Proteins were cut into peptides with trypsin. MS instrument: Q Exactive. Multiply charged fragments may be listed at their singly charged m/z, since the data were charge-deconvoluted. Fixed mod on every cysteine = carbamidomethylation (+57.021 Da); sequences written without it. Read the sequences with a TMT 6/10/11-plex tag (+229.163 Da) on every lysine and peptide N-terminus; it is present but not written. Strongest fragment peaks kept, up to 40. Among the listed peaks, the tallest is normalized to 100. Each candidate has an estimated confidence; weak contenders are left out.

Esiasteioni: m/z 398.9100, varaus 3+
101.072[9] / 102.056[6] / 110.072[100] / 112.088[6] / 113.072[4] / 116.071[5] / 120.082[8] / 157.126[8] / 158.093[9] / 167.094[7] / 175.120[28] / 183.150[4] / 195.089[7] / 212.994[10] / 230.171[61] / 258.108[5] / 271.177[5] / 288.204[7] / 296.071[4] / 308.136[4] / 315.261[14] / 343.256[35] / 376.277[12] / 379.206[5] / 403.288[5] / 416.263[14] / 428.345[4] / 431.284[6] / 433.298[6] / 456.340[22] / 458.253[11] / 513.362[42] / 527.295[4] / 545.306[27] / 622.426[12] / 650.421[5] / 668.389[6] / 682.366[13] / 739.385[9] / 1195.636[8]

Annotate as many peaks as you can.
101.07 imm(Q), 102.06 imm(E), 110.07 imm(H), 112.09 imm(R-17), 158.09 y(1)-17, 167.09 internal-GH-28, 175.12 y(1), 195.09 internal-GH, 230.17 tag ion, 258.11 internal-EQ, 271.18 y(2)-17, 288.20 y(2), 315.26 a(1), 343.26 b(1), 416.26 y(3), 428.35 a(2), 456.34 b(2), 513.36 b(3), 527.30 y(4)-18, 545.31 y(4), 622.43 a(4), 650.42 b(4), 682.37 y(5), 739.39 y(6)

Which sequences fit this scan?
LIGHEQLR (very high)

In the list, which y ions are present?
y1, y2, y3, y4, y5 and y6.

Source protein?
SnoaL-like domain-containing protein (H16_A0558, Q0KE64), residues 50 to 57.